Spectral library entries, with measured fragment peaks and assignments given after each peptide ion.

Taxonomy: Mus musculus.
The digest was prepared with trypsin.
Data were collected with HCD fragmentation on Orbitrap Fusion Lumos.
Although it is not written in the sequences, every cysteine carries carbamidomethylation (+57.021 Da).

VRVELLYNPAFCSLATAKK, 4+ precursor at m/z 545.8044
597.310[1.000]
710.459[0.964] (b6)
597.825[0.727]
136.076[0.575] (imm Y)
873.524[0.276] (b7)
654.347[0.271] (y12(2+))
1025.550[0.234] (y9)
278.115[0.176] (int(YN))
518.333[0.166] (y5)
878.478[0.165] (y8)
484.288[0.156] (b4)
178.229[0.151]
598.391[0.135]
987.570[0.130] (b8)
513.279[0.129] (y9(2+))
735.873[0.122] (y13(2+))
682.468[0.117] (a6)
548.793[0.106] (y10(2+))
1193.648[0.106] (y11)
1096.583[0.095] (y10)
718.446[0.091] (y7)
447.295[0.091] (y4)
660.243[0.086]
398.551[0.085] (y11(3+))
645.832[0.081] (y12-NH3(2+))
129.102[0.079] (y1-H2O)
169.097[0.078] (int(PA))
425.214[0.070]
740.403[0.070]
588.316[0.068] (y11-H2O(2+))
541.971[0.067]
660.595[0.065]
790.373[0.062]
569.375[0.060]
549.303[0.055]
141.102[0.053] (int(PA-CO))
890.546[0.052]
783.351[0.051]
261.087[0.048]
120.081[0.045] (b2-NH3(2+))
760.446[0.045]
233.094[0.044]
212.103[0.044] (int(NP))
476.195[0.043] (int(PAFC))
275.207[0.043] (y2)
316.166[0.043] (int(PAF))
659.831[0.040]
346.244[0.040] (y3)
199.181[0.039]
685.266[0.038]
204.135[0.036]
425.885[0.034]
147.113[0.034] (y1)
845.531[0.032] (a7)
542.221[0.032]
631.418[0.032] (y6)
201.125[0.030] (int(SL))
597.936[0.029]
563.238[0.029]
710.315[0.029]
494.292[0.028] (b8(2+))
693.261[0.028]
411.210[0.027]
341.731[0.027]
Assignment confidence: confident